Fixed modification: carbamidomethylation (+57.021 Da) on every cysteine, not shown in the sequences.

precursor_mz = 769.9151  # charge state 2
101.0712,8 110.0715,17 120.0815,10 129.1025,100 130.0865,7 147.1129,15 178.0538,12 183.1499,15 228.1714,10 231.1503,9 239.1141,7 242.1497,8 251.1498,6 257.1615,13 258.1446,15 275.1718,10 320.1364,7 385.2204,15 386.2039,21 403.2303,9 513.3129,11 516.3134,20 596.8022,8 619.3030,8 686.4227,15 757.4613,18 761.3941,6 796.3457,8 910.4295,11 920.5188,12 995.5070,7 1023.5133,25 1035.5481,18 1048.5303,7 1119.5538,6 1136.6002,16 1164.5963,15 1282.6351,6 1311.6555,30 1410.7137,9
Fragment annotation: 147.1129 (y1+), 275.1718 (y2+), 403.2303 (y3+), 516.3134 (y4+), 686.4227 (y6+), 757.4613 (y7+), 920.5188 (y8+), 1035.5481 (y9+), 1164.5963 (y10+), 1311.6555 (y11+), 1410.7137 (y12+), 228.1714 (b2+), 619.3030 (b5+), 910.4295 (b8+), 1023.5133 (b9+), 1136.6002 (b10+), 129.1025 (y1-H2O+), 130.0865 (y1-NH3+), 257.1615 (y2-H2O+), 258.1446 (y2-NH3+), 385.2204 (y3-H2O+), 386.2039 (y3-NH3+), 761.3941 (p-NH3++), 242.1497 (IQ internal), 101.0712 (Q immonium), 120.0815 (F immonium)
Sequence: KVFEDYAGIIQQK (secure, 99%)
Modifications: none | Chemical formula: C71H111N17O21 | Theoretical neutral mass: 1537.8140 Da | Mass error: +1.0 ppm | Intensity explained: 78% | Bonds covered: 12 of 12 | Precursor neutral mass: 1537.816 Da | Stretches of unproven order: none

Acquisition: Proteins were digested with trypsin. For these measurements the instrument was Q Exactive and fragmentation was done by HCD.